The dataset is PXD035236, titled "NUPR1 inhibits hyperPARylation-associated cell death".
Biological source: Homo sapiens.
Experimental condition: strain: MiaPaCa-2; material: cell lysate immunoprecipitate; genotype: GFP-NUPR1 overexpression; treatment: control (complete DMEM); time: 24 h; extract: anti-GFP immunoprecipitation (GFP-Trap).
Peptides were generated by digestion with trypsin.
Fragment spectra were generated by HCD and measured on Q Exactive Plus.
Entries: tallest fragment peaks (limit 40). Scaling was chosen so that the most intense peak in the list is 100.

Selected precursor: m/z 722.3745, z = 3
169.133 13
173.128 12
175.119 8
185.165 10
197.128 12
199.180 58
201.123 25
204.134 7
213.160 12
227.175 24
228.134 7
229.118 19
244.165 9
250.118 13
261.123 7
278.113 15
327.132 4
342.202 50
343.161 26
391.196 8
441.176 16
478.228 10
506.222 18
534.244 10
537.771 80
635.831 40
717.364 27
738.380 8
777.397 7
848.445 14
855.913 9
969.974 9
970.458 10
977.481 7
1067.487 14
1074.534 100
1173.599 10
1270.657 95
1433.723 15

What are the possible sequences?
IIDINYYPVPEAC[Carbamidomethyl]LSNKR (prob. 99%)

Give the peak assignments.
169.133 int. PV-CO
173.128 int. LS-CO
175.119 y1
197.128 int. PV
199.180 a2
201.123 int. LS
227.175 b2
228.134 int. IN
229.118 int. ID
250.118 int. NY-CO
261.123 int. YP
278.113 int. NY
327.132 int. YY
342.202 b3
343.161 int. DIN
391.196 int. INY
441.176 int. NYY
506.222 int. DINY
537.771 y9^2
635.831 y11^2
717.364 y12^2
777.397 y6
848.445 y7
855.913 y14^2
969.974 y16^2
977.481 y8
1074.534 y9
1173.599 y10
1270.657 y11
1433.723 y12

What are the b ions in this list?
b2 and b3.

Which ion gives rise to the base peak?
m/z 1074.534 is labelled y9, which refers to the last 9 residues (PEACLSNKR), charge 1+.

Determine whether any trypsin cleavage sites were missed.
The chain stayed uncut after K17, which makes 1.

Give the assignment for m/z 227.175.
The m/z 227.175 peak is b2, meaning the first 2 residues (II), charge 1+.